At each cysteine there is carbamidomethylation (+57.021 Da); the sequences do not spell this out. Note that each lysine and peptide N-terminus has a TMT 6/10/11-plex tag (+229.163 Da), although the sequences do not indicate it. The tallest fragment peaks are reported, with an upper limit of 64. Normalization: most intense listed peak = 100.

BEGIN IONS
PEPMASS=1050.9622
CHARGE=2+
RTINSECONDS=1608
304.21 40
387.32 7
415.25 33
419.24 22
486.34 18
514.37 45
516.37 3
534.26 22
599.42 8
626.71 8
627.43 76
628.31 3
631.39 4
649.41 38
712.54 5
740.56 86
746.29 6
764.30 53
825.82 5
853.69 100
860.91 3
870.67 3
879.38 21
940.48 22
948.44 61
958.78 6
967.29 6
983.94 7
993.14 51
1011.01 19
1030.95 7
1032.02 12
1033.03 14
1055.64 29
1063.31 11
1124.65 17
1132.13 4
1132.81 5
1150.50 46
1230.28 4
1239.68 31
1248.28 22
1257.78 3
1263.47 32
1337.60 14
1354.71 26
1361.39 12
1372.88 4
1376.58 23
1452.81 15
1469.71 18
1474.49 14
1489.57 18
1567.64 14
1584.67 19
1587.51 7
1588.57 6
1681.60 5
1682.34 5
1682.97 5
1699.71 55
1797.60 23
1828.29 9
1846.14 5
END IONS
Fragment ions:
y2 +ER	304.21
y3 +D	419.24
y4 +D	534.26
y5 +D	649.41
y6 +D	764.30
y7 +D	879.38
y10 +SDS(ph)	1248.28
y11 +I	1361.39
y12 +I	1474.49
y13 +I	1587.51
b2 +GQ	415.25
b3 +V	514.37
b4 +I	627.43
b5 +I	740.56
b6 +I	853.69
b7 +S	940.48
b8 +D	1055.64
b10 +S(ph)D	1337.60
b11 +D	1452.81
b12 +D	1567.64
b13 +D	1682.97
y4-H2O	516.37
y5-H2O	631.39
y6-H2O	746.29
y8-H3PO4	948.44
y9-H3PO4	1063.31
y10-H3PO4	1150.50
y10-H2O	1230.28
y11-H3PO4	1263.47
y12-H3PO4	1376.58
y13-H3PO4	1489.57
b9-H3PO4	1124.65
b10-H3PO4	1239.68
b11-H3PO4	1354.71
b12-H3PO4	1469.71
b13-H3PO4	1584.67
b14-H3PO4	1699.71
a2	387.32
a3	486.34
a4	599.42
a5	712.54
b4+i	628.31
y13+i	1588.57
Candidates, best first:
- GQVIIISDS(ph)DDDDDER	firm
PTMs: phosphorylation on S9
Monoisotopic mass: 2099.9099 Da
Matched intensity: 84%
Backbone bonds with an ion: 13 of 15
Taxon: Homo sapiens
Observed mass: 2099.910 Da
Residues whose order the peaks leave open: G1-Q2, E15-R16

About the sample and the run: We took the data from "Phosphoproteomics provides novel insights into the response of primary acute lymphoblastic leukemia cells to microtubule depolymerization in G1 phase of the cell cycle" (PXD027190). The sample was prepared from Homo sapiens. Cleaved with trypsin. The mass spectrometer used for acquisition was Orbitrap Fusion Lumos. Fragments were measured at unit resolution, so match them within 0.5 m/z.